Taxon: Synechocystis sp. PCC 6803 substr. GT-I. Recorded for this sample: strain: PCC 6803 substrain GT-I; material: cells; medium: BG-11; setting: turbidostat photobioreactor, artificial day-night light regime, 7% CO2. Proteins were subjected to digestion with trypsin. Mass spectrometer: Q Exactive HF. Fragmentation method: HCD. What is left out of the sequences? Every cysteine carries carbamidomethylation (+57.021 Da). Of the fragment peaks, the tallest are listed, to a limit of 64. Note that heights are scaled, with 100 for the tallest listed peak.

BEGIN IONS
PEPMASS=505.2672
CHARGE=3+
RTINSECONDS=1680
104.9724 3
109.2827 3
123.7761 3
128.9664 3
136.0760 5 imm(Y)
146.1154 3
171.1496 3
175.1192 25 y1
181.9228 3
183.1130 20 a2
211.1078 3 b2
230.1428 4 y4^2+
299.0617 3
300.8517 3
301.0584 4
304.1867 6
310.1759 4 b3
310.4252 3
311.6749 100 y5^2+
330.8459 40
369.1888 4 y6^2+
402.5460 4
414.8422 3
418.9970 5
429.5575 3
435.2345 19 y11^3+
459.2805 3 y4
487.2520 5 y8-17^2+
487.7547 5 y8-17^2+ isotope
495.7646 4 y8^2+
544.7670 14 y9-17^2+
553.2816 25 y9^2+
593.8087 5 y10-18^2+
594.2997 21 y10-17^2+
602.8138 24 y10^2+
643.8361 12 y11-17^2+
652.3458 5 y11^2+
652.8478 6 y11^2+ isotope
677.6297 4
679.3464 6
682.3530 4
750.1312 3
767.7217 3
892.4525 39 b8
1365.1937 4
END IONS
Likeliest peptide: (-17.03)-QVVVDRPDYAGRR
Confidence in the match: very high, 99%
Calculated monoisotopic mass: 1512.7797 Da; Precursor error: +0.0 ppm; Explained intensity: 75%; Protein: ATP-dependent zinc metalloprotease FtsH 3 (ftsH3, P72991); Species: Synechocystis sp.; Measured neutral mass: 1512.780 Da; Order not shown by the fragments: Q1-V2, R6-P7, A10-R12